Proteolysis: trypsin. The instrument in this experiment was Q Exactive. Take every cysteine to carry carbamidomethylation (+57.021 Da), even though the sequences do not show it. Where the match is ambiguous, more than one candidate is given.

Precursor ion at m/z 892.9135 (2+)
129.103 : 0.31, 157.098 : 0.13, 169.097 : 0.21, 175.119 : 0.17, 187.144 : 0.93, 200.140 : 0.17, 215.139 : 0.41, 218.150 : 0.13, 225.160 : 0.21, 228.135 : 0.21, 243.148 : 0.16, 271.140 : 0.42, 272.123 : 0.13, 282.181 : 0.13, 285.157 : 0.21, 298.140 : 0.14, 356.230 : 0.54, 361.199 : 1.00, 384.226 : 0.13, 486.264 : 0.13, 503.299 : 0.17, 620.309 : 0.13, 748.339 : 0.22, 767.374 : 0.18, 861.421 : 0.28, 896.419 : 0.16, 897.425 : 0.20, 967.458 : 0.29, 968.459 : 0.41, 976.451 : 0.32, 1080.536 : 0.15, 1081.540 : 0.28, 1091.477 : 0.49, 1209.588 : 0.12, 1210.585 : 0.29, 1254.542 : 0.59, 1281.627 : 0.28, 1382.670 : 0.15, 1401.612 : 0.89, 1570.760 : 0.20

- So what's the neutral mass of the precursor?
  1783.812 Da = 2 × (m/z − 1.00728).

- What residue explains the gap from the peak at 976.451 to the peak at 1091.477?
  gap=115.026; residue=aspartate (D); residue mass=115.027

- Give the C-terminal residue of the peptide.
  R, arginine.

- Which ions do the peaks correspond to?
  129.103 -> a(2), 157.098 -> b(2), 175.119 -> y(1), 200.140 -> internal LN-CO, 228.135 -> internal LN, 243.148 -> a(4), 271.140 -> b(4), 356.230 -> a(5), 361.199 -> y(2), 384.226 -> b(5), 748.339 -> y(6), 861.421 -> y(7), 976.451 -> y(8), 1091.477 -> y(9), 1254.542 -> y(10), 1401.612 -> y(11)

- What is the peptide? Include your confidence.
  GVGGIFYDDLNTGDWR [0.99]
Likely co-fragmented peptide: TLSTTAELAEFCELAK, 2+, precursor 892.44. Ions: 215.139 -> b(2), 218.150 -> y(2), 620.309 -> y(5), 767.374 -> y(6), 896.419 -> y(7), 967.458 -> y(8), 1080.536 -> y(9), 1209.588 -> y(10)